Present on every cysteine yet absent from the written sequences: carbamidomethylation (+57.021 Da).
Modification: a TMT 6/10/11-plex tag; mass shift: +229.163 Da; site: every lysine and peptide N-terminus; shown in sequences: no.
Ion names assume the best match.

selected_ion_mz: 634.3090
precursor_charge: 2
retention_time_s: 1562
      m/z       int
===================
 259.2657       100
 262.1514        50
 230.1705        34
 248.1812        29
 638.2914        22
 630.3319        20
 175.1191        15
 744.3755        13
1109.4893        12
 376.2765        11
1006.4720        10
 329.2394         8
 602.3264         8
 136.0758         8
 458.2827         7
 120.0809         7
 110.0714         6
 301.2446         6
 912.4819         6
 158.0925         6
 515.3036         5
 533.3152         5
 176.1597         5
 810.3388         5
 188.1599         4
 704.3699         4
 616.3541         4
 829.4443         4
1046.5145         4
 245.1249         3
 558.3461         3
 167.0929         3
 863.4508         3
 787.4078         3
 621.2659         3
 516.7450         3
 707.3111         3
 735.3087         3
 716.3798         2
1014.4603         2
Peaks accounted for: 175.1191 is y1, 262.1514 is y2, 638.2914 is y5, 810.3388 is y7, 329.2394 is b1, 458.2827 is b2, 515.3036 is b3, 630.3319 is b4, 744.3755 is b5, 1006.4720 is b7, 158.0925 is y1-NH3, 245.1249 is y2-NH3, 621.2659 is y5-NH3, 735.3087 is y6-H2O, 301.2446 is a1, 716.3798 is a5, 120.0809 is immonium F, 230.1705 is intact tag
Sequences that fit:
1. VEGN[Deamidated]NFDSR (confidence 0.99)
Mods: deamidation on N4; Theoretical neutral mass: 1266.6043 Da; Mass error: -0.7 ppm; Explained intensity: 49%; Species: Bacillus subtilis; Observed mass: 1266.603 Da; Order not shown by the fragments: F6-D7

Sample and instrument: Sample from Bacillus subtilis PY79. Experimental condition: strain: PY79; material: mature spores; extract: high pH reversed-phase peptide fraction; fraction: 1. The digestion used trypsin. The measurements were made on Orbitrap Fusion.